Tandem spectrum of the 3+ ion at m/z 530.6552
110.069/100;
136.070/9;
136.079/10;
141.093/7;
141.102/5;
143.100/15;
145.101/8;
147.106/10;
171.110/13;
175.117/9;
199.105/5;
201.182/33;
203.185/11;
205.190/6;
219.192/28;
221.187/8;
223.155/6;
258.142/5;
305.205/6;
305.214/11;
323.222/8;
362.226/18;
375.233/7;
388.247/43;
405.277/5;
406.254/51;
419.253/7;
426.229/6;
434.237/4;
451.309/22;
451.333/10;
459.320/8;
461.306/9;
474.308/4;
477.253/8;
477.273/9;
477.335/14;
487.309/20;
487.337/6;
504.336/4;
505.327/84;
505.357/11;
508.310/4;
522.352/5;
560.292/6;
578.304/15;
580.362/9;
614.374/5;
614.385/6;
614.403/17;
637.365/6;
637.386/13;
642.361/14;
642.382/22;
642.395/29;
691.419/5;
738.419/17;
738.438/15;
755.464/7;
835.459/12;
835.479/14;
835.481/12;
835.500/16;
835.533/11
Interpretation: (itraq8)-TVHIPTGEK(itraq8), 99%
Modified residues: an iTRAQ 8-plex tag on the N-terminus and an iTRAQ 8-plex tag on K9 | Theoretical neutral mass: 1588.9398 Da | Mass error: +2.5 ppm | Share of listed intensity explained: 42% | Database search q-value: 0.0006 | Measured neutral mass: 1588.944 Da | Order taken from the database: none
Assignments:
110.069/100 "immonium H";
136.070/9 "unassigned";
136.079/10 "unassigned";
141.093/7 "unassigned";
141.102/5 "unassigned";
143.100/15 "unassigned";
145.101/8 "unassigned";
147.106/10 "unassigned";
171.110/13 "unassigned";
175.117/9 "unassigned";
199.105/5 "PT internal";
201.182/33 "unassigned";
203.185/11 "unassigned";
205.190/6 "unassigned";
219.192/28 "unassigned";
221.187/8 "unassigned";
223.155/6 "unassigned";
258.142/5 "unassigned";
305.205/6 "unassigned";
305.214/11 "tag ion";
323.222/8 "unassigned";
362.226/18 "unassigned";
375.233/7 "unassigned";
388.247/43 "unassigned";
405.277/5 "unassigned";
406.254/51 "b1";
419.253/7 "unassigned";
426.229/6 "unassigned";
434.237/4 "unassigned";
451.309/22 "y1";
451.333/10 "unassigned";
459.320/8 "unassigned";
461.306/9 "unassigned";
474.308/4 "unassigned";
477.253/8 "unassigned";
477.273/9 "unassigned";
477.335/14 "a2";
487.309/20 "b2-H2O";
487.337/6 "unassigned";
504.336/4 "unassigned";
505.327/84 "b2";
505.357/11 "unassigned";
508.310/4 "unassigned";
522.352/5 "unassigned";
560.292/6 "unassigned";
578.304/15 "unassigned";
580.362/9 "y2";
614.374/5 "unassigned";
614.385/6 "a3";
614.403/17 "unassigned";
637.365/6 "unassigned";
637.386/13 "y3";
642.361/14 "unassigned";
642.382/22 "b3";
642.395/29 "unassigned";
691.419/5 "unassigned";
738.419/17 "unassigned";
738.438/15 "y4";
755.464/7 "b4";
835.459/12 "unassigned";
835.479/14 "unassigned";
835.481/12 "y5";
835.500/16 "unassigned";
835.533/11 "unassigned"

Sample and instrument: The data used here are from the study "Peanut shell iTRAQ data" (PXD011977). Taxonomy: Arachis hypogaea. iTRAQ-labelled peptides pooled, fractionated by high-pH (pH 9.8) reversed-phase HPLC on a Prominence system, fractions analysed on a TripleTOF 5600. The sample: run type: fraction series; material: shell; extract: high-pH reversed-phase peptide fraction; itraq channels: mixed treatment conditions. Enzyme used for proteolysis: trypsin. Run on TripleTOF 5600.